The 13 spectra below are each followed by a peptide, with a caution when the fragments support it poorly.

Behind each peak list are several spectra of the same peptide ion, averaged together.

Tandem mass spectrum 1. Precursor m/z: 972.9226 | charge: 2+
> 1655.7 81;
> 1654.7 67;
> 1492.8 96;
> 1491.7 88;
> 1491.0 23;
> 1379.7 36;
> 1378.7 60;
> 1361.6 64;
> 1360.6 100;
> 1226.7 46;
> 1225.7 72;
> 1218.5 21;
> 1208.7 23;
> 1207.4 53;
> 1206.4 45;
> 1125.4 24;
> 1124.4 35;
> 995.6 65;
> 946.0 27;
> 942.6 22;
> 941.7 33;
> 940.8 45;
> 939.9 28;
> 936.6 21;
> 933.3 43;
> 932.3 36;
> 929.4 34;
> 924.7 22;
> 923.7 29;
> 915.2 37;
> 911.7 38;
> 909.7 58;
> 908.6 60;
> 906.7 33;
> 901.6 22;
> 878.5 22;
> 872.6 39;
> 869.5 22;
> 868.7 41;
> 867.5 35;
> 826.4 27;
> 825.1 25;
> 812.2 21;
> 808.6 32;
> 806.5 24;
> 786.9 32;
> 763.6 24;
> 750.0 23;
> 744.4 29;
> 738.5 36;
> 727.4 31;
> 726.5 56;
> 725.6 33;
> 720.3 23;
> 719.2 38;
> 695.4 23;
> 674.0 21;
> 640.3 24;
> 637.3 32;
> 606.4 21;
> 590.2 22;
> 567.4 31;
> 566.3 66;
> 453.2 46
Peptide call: (me2)-M(ox)DGEELTEQ(deam)ETALYDR
Match probability: 99%
Could also be: none in contention
Molecular formula: C80H125N19O35S
Bonds covered: 9 of 15
Protein's organism: Arabidopsis thaliana
Labelled peaks: 453.2 (y3), 566.3 (y4), 567.4 (y4+i), 606.4 (b5), 637.3 (y5), 719.2 (b6), 720.3 (b6+i), 738.5 (y6), 867.5 (y7), 1207.4 (b10), 1492.8 (b13), 1654.7 (y14), 1655.7 (b14)

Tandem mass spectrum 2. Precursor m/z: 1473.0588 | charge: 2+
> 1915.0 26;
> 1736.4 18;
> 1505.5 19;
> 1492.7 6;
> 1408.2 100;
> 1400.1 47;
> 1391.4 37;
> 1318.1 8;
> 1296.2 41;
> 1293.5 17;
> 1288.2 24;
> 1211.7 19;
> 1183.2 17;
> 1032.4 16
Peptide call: (me2)-IDLDK(me2)PEVEDDDDNEDDDS(ph)DDDDK(me2)
Match probability: 60%
Could also be: none in contention
Labelled peaks: 1032.4 (y8), 1296.2 (y22-H3PO4^2), 1505.5 (y12)

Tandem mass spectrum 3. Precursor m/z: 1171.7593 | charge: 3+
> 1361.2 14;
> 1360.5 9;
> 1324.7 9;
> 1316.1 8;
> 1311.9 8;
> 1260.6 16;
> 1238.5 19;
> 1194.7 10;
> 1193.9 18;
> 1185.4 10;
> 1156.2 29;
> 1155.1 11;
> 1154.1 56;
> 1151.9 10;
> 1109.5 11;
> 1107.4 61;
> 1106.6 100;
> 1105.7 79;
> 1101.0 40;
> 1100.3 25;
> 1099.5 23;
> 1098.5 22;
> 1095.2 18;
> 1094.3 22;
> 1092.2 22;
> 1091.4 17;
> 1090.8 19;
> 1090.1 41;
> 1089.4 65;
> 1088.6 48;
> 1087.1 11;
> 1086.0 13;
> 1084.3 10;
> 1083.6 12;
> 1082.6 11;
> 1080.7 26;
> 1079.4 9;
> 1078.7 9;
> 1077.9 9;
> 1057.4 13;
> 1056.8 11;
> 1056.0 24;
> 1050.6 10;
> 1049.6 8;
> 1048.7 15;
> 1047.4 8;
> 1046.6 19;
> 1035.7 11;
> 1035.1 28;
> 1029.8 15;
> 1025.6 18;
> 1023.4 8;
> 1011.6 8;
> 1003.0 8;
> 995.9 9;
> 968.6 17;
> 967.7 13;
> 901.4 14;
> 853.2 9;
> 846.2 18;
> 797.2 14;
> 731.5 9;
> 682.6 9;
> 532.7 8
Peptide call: (me2)-DAPAES(ph)DAEDEPEDDEGGDDSDSES(ph)K(me2)AEETK(me2)
Match probability: 35%
Could also be: (me2)-DAPAES(ph)DAEDEPEDDEGGDDSDSESK(me2)AEET(ph)K(me2) (30%); (me2)-DAPAES(ph)DAEDEPEDDEGGDDSDS(ph)ESK(me2)AEETK(me2) (20%); (me2)-DAPAES(ph)DAEDEPEDDEGGDDS(ph)DSESK(me2)AEETK(me2) (5%)
The peaks do not settle the modification site.
Protein's organism: Arabidopsis thaliana
Labelled peaks for the first candidate: 731.5 (y12^2), 846.2 (y15^2), 1025.6 (y18^2), 1035.7 (b20-H3PO4^2 or y28-H3PO4^3), 1046.6 (y9-H3PO4), 1057.4 (y8), 1084.3 (b20^2), 1090.1 (y19^2), 1109.5 (b10), 1154.1 (y21-H3PO4^2), 1185.4 (b22^2), 1238.5 (b11), 1260.6 (y22^2), 1311.9 (y24-H3PO4^2), 1316.1 (y23-H2O^2), 1360.5 (y24^2)

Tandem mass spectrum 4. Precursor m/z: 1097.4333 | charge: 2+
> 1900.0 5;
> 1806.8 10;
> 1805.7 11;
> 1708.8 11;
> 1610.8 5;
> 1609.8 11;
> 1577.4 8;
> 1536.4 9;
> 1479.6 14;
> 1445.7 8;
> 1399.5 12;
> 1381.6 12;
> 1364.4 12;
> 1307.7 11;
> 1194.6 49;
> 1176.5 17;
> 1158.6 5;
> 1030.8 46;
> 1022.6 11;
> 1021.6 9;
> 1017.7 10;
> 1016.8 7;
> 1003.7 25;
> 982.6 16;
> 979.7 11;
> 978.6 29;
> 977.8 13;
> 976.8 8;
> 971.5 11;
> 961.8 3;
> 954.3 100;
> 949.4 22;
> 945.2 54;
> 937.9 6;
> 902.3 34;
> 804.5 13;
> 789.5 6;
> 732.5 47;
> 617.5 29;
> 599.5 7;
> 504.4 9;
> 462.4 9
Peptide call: (me2)-AVGS(ph)HC(cam)S(ph)LSEMDDLDLTR
Match probability: 98%
Could also be: none in contention
Molecular formula: C82H138N24O38P2S2
Bonds covered: 7 of 17
Protein's organism: Arabidopsis thaliana
Labelled peaks: 462.4 (b5-H3PO4), 504.4 (y4), 599.5 (y5-H2O), 617.5 (y5), 732.5 (y6), 789.5 (b7-H3PO4), 902.3 (b8-H3PO4), 949.4 (y16-H3PO4^2), 978.6 (y8), 979.7 (y8+i), 1176.5 (y10-H2O), 1194.6 (y10), 1307.7 (y11), 1364.4 (b12-H3PO4), 1479.6 (b13-H3PO4), 1805.7 (b15), 1806.8 (b15+i)

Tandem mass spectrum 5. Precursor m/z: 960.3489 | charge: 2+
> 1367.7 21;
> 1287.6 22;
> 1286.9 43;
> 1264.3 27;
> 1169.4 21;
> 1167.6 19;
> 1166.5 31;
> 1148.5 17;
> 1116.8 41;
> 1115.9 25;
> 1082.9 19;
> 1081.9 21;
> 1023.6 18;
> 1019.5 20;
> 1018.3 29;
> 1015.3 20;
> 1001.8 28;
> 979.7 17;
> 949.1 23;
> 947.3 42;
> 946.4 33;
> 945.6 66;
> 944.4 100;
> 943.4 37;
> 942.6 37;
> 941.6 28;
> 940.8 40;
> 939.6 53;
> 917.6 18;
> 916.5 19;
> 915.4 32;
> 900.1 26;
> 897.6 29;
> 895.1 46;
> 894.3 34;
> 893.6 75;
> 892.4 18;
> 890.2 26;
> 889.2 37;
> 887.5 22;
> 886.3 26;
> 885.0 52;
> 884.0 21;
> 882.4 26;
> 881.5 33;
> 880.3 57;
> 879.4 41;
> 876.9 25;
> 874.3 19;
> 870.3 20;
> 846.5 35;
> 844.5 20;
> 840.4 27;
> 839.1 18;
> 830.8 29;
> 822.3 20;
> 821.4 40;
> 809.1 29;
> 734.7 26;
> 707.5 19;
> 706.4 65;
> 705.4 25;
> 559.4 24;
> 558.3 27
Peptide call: (me2)-EVTAEM(ox)S(ph)EDFS(ph)EGEK(me2)
Match probability: 90%
Could also be: none in contention
Molecular formula: C73H116N16O38P2S
Bonds covered: 2 of 14
Protein's organism: Arabidopsis thaliana
Labelled peaks: 558.3 (b5), 705.4 (b6), 706.4 (y6-H3PO4), 707.5 (y6-H3PO4+i), 821.4 (y7-H3PO4), 822.3 (y7-H3PO4+i), 1018.3 (b9-H3PO4), 1264.3 (y10-H3PO4)

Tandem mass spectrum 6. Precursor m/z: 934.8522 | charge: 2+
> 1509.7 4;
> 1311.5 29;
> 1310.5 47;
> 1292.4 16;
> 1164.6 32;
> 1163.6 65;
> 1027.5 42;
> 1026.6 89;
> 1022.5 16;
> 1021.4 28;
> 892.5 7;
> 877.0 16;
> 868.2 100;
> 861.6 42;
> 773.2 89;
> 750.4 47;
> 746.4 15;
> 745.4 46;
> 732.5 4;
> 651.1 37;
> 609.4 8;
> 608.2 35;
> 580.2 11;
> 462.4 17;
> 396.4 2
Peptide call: (ac)-S(ph)DDEHHFESSDAGASK(me2)
Match probability: 99%
Could also be: none in contention
Molecular formula: C73H106N21O35P
Bonds covered: 5 of 15
Protein's organism: Arabidopsis thaliana
Labelled peaks: 608.2 (b5-H3PO4), 609.4 (b5-H3PO4+i), 651.1 (y12^2), 732.5 (y8-H2O), 745.4 (b6-H3PO4), 746.4 (b6-H3PO4+i), 750.4 (y8), 773.2 (y14^2), 892.5 (b7-H3PO4), 1021.4 (b8-H3PO4), 1022.5 (b8-H3PO4+i), 1026.6 (y10), 1027.5 (y10+i), 1163.6 (y11), 1164.6 (y11+i), 1310.5 (b11-H3PO4), 1311.5 (b11-H3PO4+i), 1509.7 (b14-H3PO4)

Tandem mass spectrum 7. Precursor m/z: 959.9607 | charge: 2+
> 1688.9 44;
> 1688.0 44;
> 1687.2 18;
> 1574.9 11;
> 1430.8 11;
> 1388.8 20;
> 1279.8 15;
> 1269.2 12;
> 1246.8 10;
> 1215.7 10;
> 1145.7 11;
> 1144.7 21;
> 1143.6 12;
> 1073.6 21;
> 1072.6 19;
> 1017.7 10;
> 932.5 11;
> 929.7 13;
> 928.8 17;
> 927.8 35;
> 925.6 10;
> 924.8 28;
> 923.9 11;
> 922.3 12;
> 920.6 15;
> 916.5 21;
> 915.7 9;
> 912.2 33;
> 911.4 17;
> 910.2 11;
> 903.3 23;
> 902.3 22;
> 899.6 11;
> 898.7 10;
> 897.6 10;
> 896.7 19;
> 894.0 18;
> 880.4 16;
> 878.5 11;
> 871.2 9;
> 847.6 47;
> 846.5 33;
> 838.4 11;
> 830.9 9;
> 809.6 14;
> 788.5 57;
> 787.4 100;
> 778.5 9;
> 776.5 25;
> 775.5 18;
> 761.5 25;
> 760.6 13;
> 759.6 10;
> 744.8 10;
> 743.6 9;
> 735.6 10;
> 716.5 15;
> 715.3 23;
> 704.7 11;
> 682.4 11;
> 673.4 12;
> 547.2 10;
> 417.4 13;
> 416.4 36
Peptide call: E(pyro)TYLSQ(deam)AALGDANADAIGR
Match probability: 90%
Could also be: E(pyro)TYLSQAALGDAN(deam)ADAIGR (10%)
The peaks do not settle the modification site.
Molecular formula: C81H127N23O31
Bonds covered: 9 of 18
Protein's organism: Arabidopsis thaliana
Labelled peaks for the first candidate: 416.4 (y4), 417.4 (y4+i), 759.6 (b7-NH3), 776.5 (b7), 787.4 (y8), 788.5 (y8+i), 847.6 (b8), 902.3 (y9), 1017.7 (b10), 1072.6 (y11), 1143.6 (y12), 1388.8 (b14), 1430.8 (y15), 1574.9 (b16), 1688.0 (b17), 1688.9 (b17+i)

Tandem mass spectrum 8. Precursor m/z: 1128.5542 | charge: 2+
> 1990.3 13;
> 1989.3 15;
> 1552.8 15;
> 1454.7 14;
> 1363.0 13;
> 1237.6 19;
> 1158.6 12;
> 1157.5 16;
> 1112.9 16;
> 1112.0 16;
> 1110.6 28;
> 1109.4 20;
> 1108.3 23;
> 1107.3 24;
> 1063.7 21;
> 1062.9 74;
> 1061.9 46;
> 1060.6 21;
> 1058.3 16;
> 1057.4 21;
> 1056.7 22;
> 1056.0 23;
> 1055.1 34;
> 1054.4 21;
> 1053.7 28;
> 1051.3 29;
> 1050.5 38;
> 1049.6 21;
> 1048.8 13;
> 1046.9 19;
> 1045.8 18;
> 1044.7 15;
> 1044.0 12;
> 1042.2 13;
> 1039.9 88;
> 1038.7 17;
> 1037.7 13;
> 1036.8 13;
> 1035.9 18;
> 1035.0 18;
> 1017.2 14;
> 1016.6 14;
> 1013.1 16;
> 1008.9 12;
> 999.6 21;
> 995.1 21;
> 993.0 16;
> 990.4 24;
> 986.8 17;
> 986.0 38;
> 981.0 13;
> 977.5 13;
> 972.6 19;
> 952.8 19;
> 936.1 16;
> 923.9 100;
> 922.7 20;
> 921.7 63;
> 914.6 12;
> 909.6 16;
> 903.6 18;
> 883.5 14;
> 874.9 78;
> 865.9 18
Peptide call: (me2)-ASGS(ph)PPVPVMHS(ph)PPRPVTVK(me2)
Match probability: 40%
Could also be: (me2)-AS(ph)GSPPVPVMHS(ph)PPRPVTVK(me2) (20%); (me2)-AS(ph)GS(ph)PPVPVMHSPPRPVTVK(me2) (15%)
The peaks do not settle the modification site.
Labelled peaks for the first candidate: 874.9 (y15^2 or y16-H3PO4^2), 903.6 (y8-H2O), 921.7 (y8), 922.7 (y8+i), 923.9 (y16^2), 1237.6 (b12-H3PO4), 1454.7 (y13-H3PO4), 1552.8 (y13)

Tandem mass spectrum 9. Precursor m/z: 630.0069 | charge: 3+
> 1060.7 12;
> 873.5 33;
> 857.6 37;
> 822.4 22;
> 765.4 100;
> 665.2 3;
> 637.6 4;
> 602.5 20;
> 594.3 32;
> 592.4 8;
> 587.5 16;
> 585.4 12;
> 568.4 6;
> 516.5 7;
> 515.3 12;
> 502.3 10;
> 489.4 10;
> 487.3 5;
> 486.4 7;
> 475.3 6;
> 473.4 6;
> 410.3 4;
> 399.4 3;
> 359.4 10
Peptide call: AALDLIFEEGLEN(deam)IIAR
Match probability: 60%
Could also be: none in contention
Labelled peaks: 359.4 (y3), 587.5 (y5), 637.6 (y11-H2O^2), 765.4 (b14^2), 822.4 (b15^2), 857.6 (b16^2), 873.5 (b8 or y15^2)

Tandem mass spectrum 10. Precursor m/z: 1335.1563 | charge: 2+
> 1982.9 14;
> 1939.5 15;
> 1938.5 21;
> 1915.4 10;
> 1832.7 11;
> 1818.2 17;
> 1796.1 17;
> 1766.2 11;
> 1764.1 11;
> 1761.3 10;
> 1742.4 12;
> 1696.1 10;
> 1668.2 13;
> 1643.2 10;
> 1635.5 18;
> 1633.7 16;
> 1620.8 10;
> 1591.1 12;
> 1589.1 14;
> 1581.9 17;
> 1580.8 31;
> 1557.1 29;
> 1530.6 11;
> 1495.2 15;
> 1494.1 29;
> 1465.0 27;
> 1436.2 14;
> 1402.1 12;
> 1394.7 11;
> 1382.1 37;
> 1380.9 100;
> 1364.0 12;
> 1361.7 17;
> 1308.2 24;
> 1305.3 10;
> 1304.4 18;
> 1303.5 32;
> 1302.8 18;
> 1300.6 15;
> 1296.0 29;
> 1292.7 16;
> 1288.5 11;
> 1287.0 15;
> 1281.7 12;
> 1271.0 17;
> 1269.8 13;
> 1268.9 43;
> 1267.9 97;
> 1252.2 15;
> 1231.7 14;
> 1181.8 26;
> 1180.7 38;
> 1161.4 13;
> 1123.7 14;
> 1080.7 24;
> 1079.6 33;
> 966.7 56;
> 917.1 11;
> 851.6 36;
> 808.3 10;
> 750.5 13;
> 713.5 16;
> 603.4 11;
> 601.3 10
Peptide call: EAFVGNLDQN(deam)SILSTLDTFSGGGIGR
Match probability: 75%
Could also be: EAFVGNLDQ(deam)NSILSTLDTFSGGGIGR (20%)
The peaks do not settle the modification site.
Protein's organism: Arabidopsis thaliana
Labelled peaks for the first candidate: 601.3 (b6-NH3), 603.4 (y7), 713.5 (b7-H2O), 750.5 (y8), 851.6 (y9), 966.7 (y10), 1079.6 (y11), 1080.7 (y11+i), 1180.7 (y12), 1181.8 (y12+i), 1267.9 (y13), 1268.9 (y13+i), 1271.0 (y25^2), 1380.9 (y14), 1382.1 (y14+i), 1494.1 (y15), 1495.2 (y15+i), 1580.8 (y16), 1581.9 (y16+i), 1591.1 (b15), 1696.1 (y17)

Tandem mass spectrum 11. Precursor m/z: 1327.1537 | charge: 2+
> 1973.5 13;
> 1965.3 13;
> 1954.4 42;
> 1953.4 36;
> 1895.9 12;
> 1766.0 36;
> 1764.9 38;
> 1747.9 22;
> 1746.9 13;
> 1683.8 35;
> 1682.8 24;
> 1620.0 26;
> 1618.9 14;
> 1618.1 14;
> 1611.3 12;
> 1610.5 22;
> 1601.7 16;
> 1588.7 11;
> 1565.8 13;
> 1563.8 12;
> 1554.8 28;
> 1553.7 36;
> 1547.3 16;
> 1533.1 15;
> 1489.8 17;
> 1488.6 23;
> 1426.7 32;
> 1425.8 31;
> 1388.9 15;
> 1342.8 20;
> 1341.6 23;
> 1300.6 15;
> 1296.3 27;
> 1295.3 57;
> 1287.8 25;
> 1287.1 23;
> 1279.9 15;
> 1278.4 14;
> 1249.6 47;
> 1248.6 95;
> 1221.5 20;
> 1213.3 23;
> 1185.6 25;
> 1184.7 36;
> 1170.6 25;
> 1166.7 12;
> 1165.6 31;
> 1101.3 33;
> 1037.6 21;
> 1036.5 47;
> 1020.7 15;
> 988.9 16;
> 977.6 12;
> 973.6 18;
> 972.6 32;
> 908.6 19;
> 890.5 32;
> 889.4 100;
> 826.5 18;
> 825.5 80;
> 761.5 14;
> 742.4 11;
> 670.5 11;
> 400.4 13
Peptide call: VITW(ox)N(deam)SPK(me2)EQIFEM(ox)PTGGAAIM(ox)R
Match probability: 55%
Could also be: VITW(ox)NSPK(me2)EQ(deam)IFEM(ox)PTGGAAIM(ox)R (30%)
The peaks do not settle the modification site.
Labelled peaks for the first candidate: 889.4 (y9), 890.5 (y9+i), 1036.5 (y10), 1037.6 (y10+i), 1165.6 (y11), 1166.7 (y11+i), 1170.6 (y20^2), 1341.6 (b11), 1342.8 (b11+i), 1425.8 (y13), 1426.7 (y13+i), 1553.7 (y14), 1554.8 (y14+i), 1682.8 (y15), 1746.9 (b14-H2O), 1747.9 (b14-NH3), 1764.9 (b14), 1766.0 (b14+i)

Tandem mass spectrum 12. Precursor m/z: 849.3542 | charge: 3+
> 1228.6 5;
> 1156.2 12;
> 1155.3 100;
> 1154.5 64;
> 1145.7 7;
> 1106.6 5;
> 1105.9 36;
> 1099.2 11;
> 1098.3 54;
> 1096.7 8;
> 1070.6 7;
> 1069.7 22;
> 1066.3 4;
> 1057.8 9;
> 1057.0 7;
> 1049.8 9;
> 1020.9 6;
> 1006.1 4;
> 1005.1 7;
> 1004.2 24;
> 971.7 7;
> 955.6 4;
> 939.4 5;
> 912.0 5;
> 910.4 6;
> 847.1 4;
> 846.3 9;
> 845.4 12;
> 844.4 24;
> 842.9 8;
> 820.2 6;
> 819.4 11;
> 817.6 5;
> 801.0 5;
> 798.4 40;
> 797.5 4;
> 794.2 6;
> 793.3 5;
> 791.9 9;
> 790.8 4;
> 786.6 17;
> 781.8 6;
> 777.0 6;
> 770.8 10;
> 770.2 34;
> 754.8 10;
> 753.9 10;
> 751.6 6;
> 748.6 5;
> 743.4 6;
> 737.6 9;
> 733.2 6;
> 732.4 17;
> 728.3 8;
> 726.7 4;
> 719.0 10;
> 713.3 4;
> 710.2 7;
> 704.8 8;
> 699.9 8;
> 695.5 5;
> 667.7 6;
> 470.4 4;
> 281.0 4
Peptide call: K(me2)K(me2)VEEVKDES(ph)S(ph)DDAGMMGLFD
Match probability: 60%
Could also be: none in contention
Labelled peaks: 281.0 (y2), 713.3 (y6), 770.2 (y7), 844.4 (b13-H2O^2)

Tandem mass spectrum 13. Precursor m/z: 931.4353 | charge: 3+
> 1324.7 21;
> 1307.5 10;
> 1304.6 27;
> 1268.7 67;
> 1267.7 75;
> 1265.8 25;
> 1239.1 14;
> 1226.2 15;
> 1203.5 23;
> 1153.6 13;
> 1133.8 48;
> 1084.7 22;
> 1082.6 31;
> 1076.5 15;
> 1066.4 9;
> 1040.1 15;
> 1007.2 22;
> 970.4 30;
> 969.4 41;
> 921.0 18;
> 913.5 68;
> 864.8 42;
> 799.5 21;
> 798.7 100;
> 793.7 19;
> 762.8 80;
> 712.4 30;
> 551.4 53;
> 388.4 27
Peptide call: (me2)-DLGLTLAADALNAGYN(deam)S(ph)DEEVYAAAK(me2)
Match probability: 35%
Could also be: (me2)-DLGLTLAADALNAGY(ph)N(deam)SDEEVYAAAK(me2) (25%); (me2)-DLGLTLAADALN(deam)AGYNS(ph)DEEVYAAAK(me2) (25%); (me2)-DLGLTLAADALNAGYN(deam)SDEEVY(ph)AAAK(me2) (5%)
The peaks do not settle the modification site.
Protein's organism: Arabidopsis thaliana
Labelled peaks for the first candidate: 388.4 (y4), 551.4 (y5), 712.4 (b7), 798.7 (y14^2), 969.4 (b10), 970.4 (b10+i), 1076.5 (y20^2), 1082.6 (b11), 1203.5 (b22^2), 1267.7 (b13), 1324.7 (b14)

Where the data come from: Derived from Arabidopsis thaliana. Dissociation method: CID. MS2 resolution: low (0.5 m/z tolerance).